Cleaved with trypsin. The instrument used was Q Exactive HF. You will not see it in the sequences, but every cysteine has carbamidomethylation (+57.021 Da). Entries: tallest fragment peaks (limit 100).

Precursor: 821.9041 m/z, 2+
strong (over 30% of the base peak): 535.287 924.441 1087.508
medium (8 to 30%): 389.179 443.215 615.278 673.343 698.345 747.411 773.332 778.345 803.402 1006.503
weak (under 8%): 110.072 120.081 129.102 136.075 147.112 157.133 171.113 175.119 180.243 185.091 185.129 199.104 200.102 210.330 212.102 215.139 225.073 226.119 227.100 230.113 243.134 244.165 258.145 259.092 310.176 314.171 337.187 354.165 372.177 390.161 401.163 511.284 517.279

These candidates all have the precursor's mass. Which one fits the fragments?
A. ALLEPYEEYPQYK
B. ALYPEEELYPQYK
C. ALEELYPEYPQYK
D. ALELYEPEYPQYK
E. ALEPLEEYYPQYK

Candidate C. The matched b and y ions number 5 for A, 5 for B, 9 for C, 7 for D and 6 for E.

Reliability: 0.99
Fragment ions:
- 129.10: y1-H2O
- 136.08: imm. Y
- 147.11: y1
- 157.13: a2
- 185.13: b2
- 215.14: int LE-CO
- 226.12: int PQ
- 227.10: int PE
- 243.13: int LE
- 259.09: int EE
- 310.18: y2
- 314.17: b3
- 354.17: int LEE-H2O
- 372.18: int LEE
- 389.18: int YPQ
- 443.22: b4
- 517.28: y4-H2O
- 535.29: y4
- 615.28: int PEYPQ
- 698.35: y5
- 924.44: y7
- 1087.51: y8